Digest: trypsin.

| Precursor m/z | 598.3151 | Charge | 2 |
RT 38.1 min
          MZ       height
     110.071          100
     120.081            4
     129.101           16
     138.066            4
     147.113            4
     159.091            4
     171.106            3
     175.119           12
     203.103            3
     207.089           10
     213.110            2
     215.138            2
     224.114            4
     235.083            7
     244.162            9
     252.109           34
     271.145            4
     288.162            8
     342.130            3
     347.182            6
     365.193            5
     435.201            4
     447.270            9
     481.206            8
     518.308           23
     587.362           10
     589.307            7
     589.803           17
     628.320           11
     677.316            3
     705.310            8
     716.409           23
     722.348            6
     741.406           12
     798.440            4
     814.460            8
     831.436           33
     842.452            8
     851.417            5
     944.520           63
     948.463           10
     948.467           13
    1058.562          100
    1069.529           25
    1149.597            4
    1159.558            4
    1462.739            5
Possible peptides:
  HNIDELWLR [99%]
Modifications: none; Chemical formula: C54H82N16O15; Intensity explained: 65%; Order not fixed by the main ion series: W7-L8
Annotated peaks: y1+ 175.119 | y4+ 587.362 | y5+ 716.409 | y6+ 831.436 | y7+ 944.520 | y8+ 1058.562 | b2+ 252.109 | b3+ 365.193 | b6+ 722.348 | b2-NH3+ 235.083 | b3-H2O+ 347.182 | a2+ 224.114 | prec-H2O++ 589.307 | prec-NH3++ 589.803 | imm(H) 110.071 | imm(W) 159.091